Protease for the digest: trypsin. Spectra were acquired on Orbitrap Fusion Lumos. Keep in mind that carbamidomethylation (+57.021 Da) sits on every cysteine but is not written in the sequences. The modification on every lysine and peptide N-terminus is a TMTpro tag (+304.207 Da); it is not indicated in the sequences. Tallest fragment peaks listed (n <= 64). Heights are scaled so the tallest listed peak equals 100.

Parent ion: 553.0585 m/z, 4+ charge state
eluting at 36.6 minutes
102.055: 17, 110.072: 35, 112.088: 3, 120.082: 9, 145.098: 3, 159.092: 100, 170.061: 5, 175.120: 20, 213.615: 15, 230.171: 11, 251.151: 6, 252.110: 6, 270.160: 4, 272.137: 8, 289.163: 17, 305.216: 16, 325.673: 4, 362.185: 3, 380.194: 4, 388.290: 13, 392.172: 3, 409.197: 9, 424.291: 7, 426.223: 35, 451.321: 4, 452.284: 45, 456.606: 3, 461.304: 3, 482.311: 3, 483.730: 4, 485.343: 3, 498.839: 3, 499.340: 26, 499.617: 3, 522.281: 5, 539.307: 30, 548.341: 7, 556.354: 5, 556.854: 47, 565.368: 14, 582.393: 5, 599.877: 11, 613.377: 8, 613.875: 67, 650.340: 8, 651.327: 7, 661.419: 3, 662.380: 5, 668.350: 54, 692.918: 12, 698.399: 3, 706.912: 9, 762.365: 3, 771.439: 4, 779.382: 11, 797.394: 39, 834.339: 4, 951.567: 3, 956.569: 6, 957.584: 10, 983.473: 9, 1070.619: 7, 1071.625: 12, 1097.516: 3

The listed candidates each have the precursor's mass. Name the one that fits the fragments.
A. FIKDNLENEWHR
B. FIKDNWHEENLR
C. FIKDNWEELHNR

The answer is C. Count of matched b and y ions: 8 for A, 10 for B and 17 for C.

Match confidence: very high, 99%
Matched peaks:
| m/z | ion |
|---|---|
| 102.055 | E immonium |
| 110.072 | H immonium |
| 112.088 | R-NH3 immonium |
| 120.082 | F immonium |
| 159.092 | W immonium |
| 175.120 | y(1) |
| 213.615 | y(3)++ |
| 251.151 | internal-LH |
| 252.110 | internal-HN |
| 270.160 | y(4)++ |
| 272.137 | y(2)-NH3 |
| 289.163 | y(2) |
| 305.216 | tag ion |
| 325.673 | y(5)-H2O++ |
| 362.185 | internal-ELH-H2O |
| 380.194 | internal-ELH |
| 409.197 | y(3)-NH3 |
| 424.291 | a(1) |
| 426.223 | y(3) |
| 452.284 | b(1) |
| 483.730 | y(7)-NH3++ |
| 499.340 | b(3)++ |
| 522.281 | y(4)-NH3 |
| 539.307 | y(4) |
| 548.341 | b(4)-NH3++ |
| 556.854 | b(4)++ |
| 565.368 | b(2) |
| 613.875 | b(5)++ |
| 650.340 | y(5)-H2O |
| 651.327 | y(5)-NH3 |
| 661.419 | internal-IKD |
| 662.380 | internal-KDN |
| 668.350 | y(5) |
| 698.399 | b(6)-NH3++ |
| 706.912 | b(6)++ |
| 771.439 | b(7)++ |
| 779.382 | y(6)-H2O |
| 797.394 | y(6) |
| 983.473 | y(7) |
| 1097.516 | y(8) |